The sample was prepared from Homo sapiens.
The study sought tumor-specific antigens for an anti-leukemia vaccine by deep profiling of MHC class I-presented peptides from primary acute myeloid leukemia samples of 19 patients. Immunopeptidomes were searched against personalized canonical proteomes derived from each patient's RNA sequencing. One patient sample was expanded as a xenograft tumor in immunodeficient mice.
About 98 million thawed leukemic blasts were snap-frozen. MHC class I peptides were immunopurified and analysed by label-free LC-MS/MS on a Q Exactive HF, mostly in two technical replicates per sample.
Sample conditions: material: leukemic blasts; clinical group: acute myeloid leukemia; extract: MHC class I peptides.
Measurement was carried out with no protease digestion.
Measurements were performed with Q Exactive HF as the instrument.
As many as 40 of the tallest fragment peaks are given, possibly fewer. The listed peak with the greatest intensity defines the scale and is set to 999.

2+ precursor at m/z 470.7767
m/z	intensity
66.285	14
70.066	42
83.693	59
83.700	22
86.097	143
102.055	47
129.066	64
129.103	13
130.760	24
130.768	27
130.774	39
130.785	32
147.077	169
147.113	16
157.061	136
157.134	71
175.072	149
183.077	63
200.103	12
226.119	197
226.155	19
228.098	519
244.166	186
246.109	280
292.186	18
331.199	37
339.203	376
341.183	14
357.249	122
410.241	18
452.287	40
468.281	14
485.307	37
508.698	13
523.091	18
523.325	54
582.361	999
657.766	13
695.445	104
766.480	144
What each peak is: 86.10 L/I immonium; 147.08 a(2); 157.06 b(2)-H2O; 175.07 b(2); 228.10 b(3)-H2O; 246.11 b(3); 341.18 b(4)-H2O; 582.36 y(5); 695.45 y(6); 766.48 y(7)
First choice: SSALLSHLL (fairly confident)
Chemical formula: C42H73N11O13 | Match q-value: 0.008 | Order taken from the database: L5-L9